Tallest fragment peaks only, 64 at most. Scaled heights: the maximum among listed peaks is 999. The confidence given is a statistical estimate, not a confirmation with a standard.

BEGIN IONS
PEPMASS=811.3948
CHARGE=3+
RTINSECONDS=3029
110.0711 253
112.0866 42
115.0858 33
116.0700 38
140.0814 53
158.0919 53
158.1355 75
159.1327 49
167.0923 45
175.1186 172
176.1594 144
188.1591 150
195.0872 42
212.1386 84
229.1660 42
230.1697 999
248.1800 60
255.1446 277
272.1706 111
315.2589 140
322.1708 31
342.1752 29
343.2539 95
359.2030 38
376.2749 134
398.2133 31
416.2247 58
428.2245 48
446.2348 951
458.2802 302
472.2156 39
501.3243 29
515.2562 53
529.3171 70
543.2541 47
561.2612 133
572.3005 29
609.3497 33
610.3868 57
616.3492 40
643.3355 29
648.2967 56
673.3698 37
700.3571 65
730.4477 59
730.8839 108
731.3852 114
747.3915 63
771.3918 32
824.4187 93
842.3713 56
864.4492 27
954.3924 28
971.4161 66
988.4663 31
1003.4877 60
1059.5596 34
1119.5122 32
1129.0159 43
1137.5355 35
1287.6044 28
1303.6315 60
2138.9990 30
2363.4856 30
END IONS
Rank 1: [TMT6plex]-IDASK[TMT6plex]NEEDEGHSN[Deamidated]SSPR isolated at M+1 (90%)
Calculated monoisotopic mass: 2430.1665 Da
From protein: Heterogeneous nuclear ribonucleoprotein D0 (HNRNPD, Q14103)
Organism: Homo sapiens
Precursor neutral mass: 2431.163 Da (M+1 peak)
Fragment matches: [(175.1186, "y1"), (272.1706, "y2"), (359.2030, "y3"), (446.2348, "y4"), (561.2612, "y5"), (648.2967, "y6"), (842.3713, "y8"), (971.4161, "y9"), (343.2539, "b1"), (458.2802, "b2"), (529.3171, "b3"), (616.3492, "b4"), (673.3698, "b8++"), (730.8839, "b9++"), (158.0919, "y1-NH3"), (255.1446, "y2-NH3"), (342.1752, "y3-NH3"), (428.2245, "y4-H2O"), (543.2541, "y5-H2O"), (954.3924, "y9-NH3"), (315.2589, "a1"), (501.3243, "a3"), (167.0923, "GH-CO internal"), (195.0872, "GH internal"), (110.0711, "Imm-H"), (112.0866, "Imm-R-NH3"), (230.1697, "tag ion"), (731.3852, "b9++ isotope")]

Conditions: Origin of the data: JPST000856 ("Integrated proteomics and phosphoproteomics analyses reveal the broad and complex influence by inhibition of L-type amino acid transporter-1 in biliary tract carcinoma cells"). Sample from Homo sapiens. The sample: strain: KKU-213; material: biliary tract cancer cells; extract: whole proteome. The digestion used trypsin. What were the spectra measured on? Q Exactive.